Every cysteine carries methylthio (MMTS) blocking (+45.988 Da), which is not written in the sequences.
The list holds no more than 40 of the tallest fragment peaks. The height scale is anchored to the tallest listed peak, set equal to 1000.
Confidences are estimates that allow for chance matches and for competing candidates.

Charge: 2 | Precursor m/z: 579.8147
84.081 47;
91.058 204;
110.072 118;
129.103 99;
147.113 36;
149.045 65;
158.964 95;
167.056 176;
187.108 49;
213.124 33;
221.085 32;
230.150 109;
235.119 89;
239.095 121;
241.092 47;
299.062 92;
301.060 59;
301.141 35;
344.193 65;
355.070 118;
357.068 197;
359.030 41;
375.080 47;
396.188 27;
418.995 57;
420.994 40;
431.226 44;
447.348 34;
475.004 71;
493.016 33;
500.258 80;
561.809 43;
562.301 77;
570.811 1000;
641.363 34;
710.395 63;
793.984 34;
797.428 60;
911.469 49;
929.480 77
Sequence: RSNAAPLSNTK, firm
Modified residues: none
Theoretical neutral mass: 1157.6153 Da
Precursor error: -0.4 ppm
Intensity explained: 44%
Cleavages seen: 5 of 10
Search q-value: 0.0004
Protein: PHD finger protein 3 (PHF3, Q92576)
Organism: Homo sapiens
Observed mass: 1157.615 Da
Ion assignments: 570.811 precursor-H2O(2+) | 230.150 y2-H2O | 129.103 y1-H2O | 500.258 b5 | 344.193 y3-H2O | 710.395 b7 | 797.428 b8 | 911.469 b9 | 84.081 immonium K-NH3 | 431.226 y4-H2O | 147.113 y1 | 641.363 y6-H2O

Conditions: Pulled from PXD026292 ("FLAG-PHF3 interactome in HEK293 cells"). The analysed material came from Homo sapiens. Conditions of this sample: strain: HEK293T; material: cells (anti-FLAG immunoprecipitate); time: 48 h after transfection. Digestion enzyme: trypsin. MS2 spectra: HCD, acquired on Q Exactive.